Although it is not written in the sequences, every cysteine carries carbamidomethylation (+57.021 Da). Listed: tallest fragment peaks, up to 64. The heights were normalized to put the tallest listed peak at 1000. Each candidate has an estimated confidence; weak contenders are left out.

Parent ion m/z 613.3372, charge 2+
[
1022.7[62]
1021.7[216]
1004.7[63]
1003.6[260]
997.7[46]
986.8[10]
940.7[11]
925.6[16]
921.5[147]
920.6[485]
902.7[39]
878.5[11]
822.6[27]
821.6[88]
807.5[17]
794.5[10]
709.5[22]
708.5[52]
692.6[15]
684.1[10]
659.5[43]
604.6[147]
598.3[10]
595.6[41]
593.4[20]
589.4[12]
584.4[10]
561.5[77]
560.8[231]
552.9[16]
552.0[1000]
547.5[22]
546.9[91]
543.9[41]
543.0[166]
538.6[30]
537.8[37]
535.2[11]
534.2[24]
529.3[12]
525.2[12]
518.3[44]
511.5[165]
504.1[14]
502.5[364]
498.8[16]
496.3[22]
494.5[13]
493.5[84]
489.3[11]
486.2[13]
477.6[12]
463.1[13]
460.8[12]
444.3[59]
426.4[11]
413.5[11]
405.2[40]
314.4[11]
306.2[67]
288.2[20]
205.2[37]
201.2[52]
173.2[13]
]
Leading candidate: LDSKYTLVTVS
How sure: 0.99
PTMs: none
Monoisotopic mass: 1224.6602 Da
Error: -0.3 ppm
Bond coverage: 7 of 10
Source protein: DNA-directed RNA polymerase subunit omega (rpoZ, O35011)
Position in protein: 13-23
Protein's organism: Bacillus subtilis
Specificity: one end was not made by the enzyme
Order not fixed by the main ion series: L1-D2, S3-K4, Y5-T6
Labelled peaks: 201.2 [a2] | 205.2 [y2] | 306.2 [y3] | 405.2 [y4] | 444.3 [b4] | 502.5 [b9-H2O(2+)] | 511.5 [b9(2+)] | 518.3 [y5] | 552.0 [b10-H2O(2+)] | 560.8 [b10(2+)] | 604.6 [prec-H2O(2+)] | 708.5 [b6] | 709.5 [b6 isotope] | 821.6 [b7] | 822.6 [b7 isotope] | 902.7 [b8-H2O] | 920.6 [b8] | 921.5 [b8 isotope] | 997.7 [y9] | 1003.6 [b9-H2O] | 1021.7 [b9] | 1022.7 [b9 isotope]

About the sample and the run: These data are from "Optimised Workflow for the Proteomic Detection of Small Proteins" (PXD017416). Taxon: Bacillus subtilis subsp. subtilis str. 168. Experimental condition: strain: 168 trp+; material: cells (intracellular proteins); extract: Arg-C digest; method: LTQ Orbitrap Elite, CID. Dissociation method: CID. Fragment tolerance: 0.5 m/z.